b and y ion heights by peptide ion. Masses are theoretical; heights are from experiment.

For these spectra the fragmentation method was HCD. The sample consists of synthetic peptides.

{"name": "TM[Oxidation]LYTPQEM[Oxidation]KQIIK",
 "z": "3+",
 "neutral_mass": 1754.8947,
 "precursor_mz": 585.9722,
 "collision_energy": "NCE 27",
 "mass_to_charge": [147.113, 249.090, 260.197, 362.174, 373.281, 388.739, 501.340, 517.289, 525.238, 565.816, 616.339, 626.285, 629.434, 692.318, 697.871, 748.860, 754.413, 776.470, 827.931, 905.512, 1130.624, 1231.672],
 "rel": [7, 34, 4, 10, 1, 1, 1, 1, 2, 41, 22, 3, 1, 3, 37, 2, 100, 1, 5, 3, 7, 1],
 "annotation": ["y1", "b2", "y2", "b3", "y3", "y6(2+)", "y4", "y8(2+)", "b4", "y9(2+)", "y10(2+)", "b5", "y5", "b11(2+)", "y11(2+)", "b12(2+)", "y12(2+)", "y6", "y13(2+)", "y7", "y9", "y10"]}

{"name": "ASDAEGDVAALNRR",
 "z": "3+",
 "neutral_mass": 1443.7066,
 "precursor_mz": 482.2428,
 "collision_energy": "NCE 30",
 "mass_to_charge": [159.076, 175.119, 274.103, 315.196, 345.140, 350.714, 400.248, 445.263, 457.762, 486.273, 550.794, 586.313, 629.384, 643.826, 687.342, 700.421, 799.490],
 "rel": [17, 3, 10, 1, 2, 3, 26, 1, 4, 43, 43, 72, 1, 100, 40, 1, 1],
 "annotation": ["b2", "y1", "b3", "y5(2+)", "b4", "y6(2+)", "y7(2+)", "y3", "y8(2+)", "y9(2+)", "y10(2+)", "y11(2+)", "y5", "y12(2+)", "y13(2+)", "y6", "y7"]}

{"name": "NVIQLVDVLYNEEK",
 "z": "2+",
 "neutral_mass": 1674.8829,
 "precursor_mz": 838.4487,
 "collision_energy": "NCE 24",
 "mass_to_charge": [147.113, 214.119, 276.155, 327.203, 405.198, 455.261, 519.241, 554.780, 568.345, 611.322, 667.414, 675.351, 682.304, 731.893, 782.441, 795.388, 881.509, 894.457, 994.593, 1009.484, 1108.552, 1157.656, 1221.636, 1271.699, 1349.695, 1400.742, 1462.779, 1529.785],
 "rel": [4, 100, 6, 56, 5, 30, 19, 1, 36, 1, 15, 6, 30, 17, 6, 25, 7, 12, 5, 48, 52, 1, 38, 1, 39, 1, 21, 1],
 "annotation": ["y1", "b2", "y2", "b3", "y3", "b4", "y4", "y9(2+)", "b5", "y10(2+)", "b6", "y11(2+)", "y5", "y12(2+)", "b7", "y6", "b8", "y7", "b9", "y8", "y9", "b10", "y10", "b11", "y11", "b12", "y12", "b13"]}

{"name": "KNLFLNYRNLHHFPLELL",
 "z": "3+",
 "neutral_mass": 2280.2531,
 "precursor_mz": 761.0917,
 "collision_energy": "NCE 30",
 "mass_to_charge": [132.102, 245.186, 356.229, 374.229, 584.365, 707.391, 731.434, 775.921, 776.425, 833.447, 849.455, 868.493, 889.989, 897.981, 954.523, 963.523, 1005.552, 1019.044, 1020.065, 1075.587, 1077.086],
 "rel": [26, 30, 9, 5, 38, 28, 13, 60, 49, 6, 100, 8, 4, 17, 17, 12, 9, 46, 33, 8, 25],
 "annotation": ["y1", "y2", "b3", "y3", "y5", "b11(2+)", "y6", "b12(2+)", "y12(2+)", "y13(2+)", "b13(2+)", "y7", "y14(2+)", "b14(2+)", "b15(2+)", "y15(2+)", "y8", "b16(2+)", "y16(2+)", "b17(2+)", "y17(2+)"]}

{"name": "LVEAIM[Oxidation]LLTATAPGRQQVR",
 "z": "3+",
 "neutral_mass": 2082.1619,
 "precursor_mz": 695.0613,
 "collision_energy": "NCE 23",
 "mass_to_charge": [213.160, 342.202, 413.239, 420.744, 456.262, 506.786, 526.324, 530.305, 542.305, 592.828, 649.370, 673.359, 705.912, 779.430, 786.443, 835.972, 871.491, 899.527, 936.012, 985.546],
 "rel": [24, 7, 9, 3, 3, 3, 5, 1, 5, 13, 14, 7, 15, 37, 2, 26, 33, 1, 100, 5],
 "annotation": ["b2", "b3", "b4", "y7(2+)", "y8(2+)", "y9(2+)", "b5", "y4", "y10(2+)", "y11(2+)", "y12(2+)", "b6", "y13(2+)", "y14(2+)", "b7", "y15(2+)", "y16(2+)", "b8", "y17(2+)", "y18(2+)"]}

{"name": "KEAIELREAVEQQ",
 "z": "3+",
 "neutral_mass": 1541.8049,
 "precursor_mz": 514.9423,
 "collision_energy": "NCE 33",
 "mass_to_charge": [147.076, 258.145, 275.135, 329.182, 420.751, 442.266, 485.272, 520.790, 570.325, 634.846, 684.393, 698.875, 840.494, 1040.573, 1139.642, 1268.684],
 "rel": [65, 9, 3, 7, 2, 6, 10, 72, 100, 94, 3, 38, 1, 6, 7, 8],
 "annotation": ["y1", "b2", "y2", "b3", "b7(2+)", "b4", "b8(2+)", "b9(2+)", "b10(2+)", "b11(2+)", "b6", "b12(2+)", "b7", "b9", "b10", "b11"]}

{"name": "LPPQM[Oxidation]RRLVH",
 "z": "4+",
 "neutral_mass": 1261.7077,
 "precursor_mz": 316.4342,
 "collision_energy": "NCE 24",
 "mass_to_charge": [156.077, 211.144, 255.145, 319.180, 336.864, 340.719, 351.531, 368.229, 383.882, 414.237, 448.250, 478.266, 526.793],
 "rel": [8, 2, 1, 1, 1, 1, 70, 1, 100, 1, 1, 3, 56],
 "annotation": ["y1", "b2", "y2", "y7(3+)", "b8(3+)", "y5(2+)", "y8(3+)", "y3", "y9(3+)", "y6(2+)", "b7(2+)", "y7(2+)", "y8(2+)"]}